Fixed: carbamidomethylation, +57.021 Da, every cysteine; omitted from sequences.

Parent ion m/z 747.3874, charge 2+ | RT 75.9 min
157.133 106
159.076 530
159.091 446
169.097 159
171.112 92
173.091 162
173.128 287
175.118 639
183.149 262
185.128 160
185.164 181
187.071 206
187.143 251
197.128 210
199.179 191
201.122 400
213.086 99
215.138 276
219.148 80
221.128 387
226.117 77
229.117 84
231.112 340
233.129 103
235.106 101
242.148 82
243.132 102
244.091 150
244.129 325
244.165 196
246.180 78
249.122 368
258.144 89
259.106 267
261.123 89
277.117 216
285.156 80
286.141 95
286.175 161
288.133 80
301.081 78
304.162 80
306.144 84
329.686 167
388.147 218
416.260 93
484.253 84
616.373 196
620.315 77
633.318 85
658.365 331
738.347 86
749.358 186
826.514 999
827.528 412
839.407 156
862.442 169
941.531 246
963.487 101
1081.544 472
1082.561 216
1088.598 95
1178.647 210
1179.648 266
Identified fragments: 175.118 y1 | 242.148 internal-GIA | 249.122 a2 | 258.144 internal-SIG | 259.106 b2-H2O | 277.117 b2 | 388.147 b3-H2O | 416.260 y4 | 616.373 y6 | 826.514 y8 | 941.531 y9 | 1088.598 y10
Possible peptides: {"EFEFDPLSIGIAR": "99%"}
Formula: C69H104N16O21 | Calculated monoisotopic mass: 1492.7562 Da | Mass error: +2.7 ppm | Cleavages seen: 7 of 12 | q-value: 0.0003 | Protein's organism: Phaeodactylum tricornutum

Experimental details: The sample under study is from Phaeodactylum tricornutum. Recorded for this sample: material: cells. The digesting enzyme was trypsin. MS instrument: Q Exactive Plus.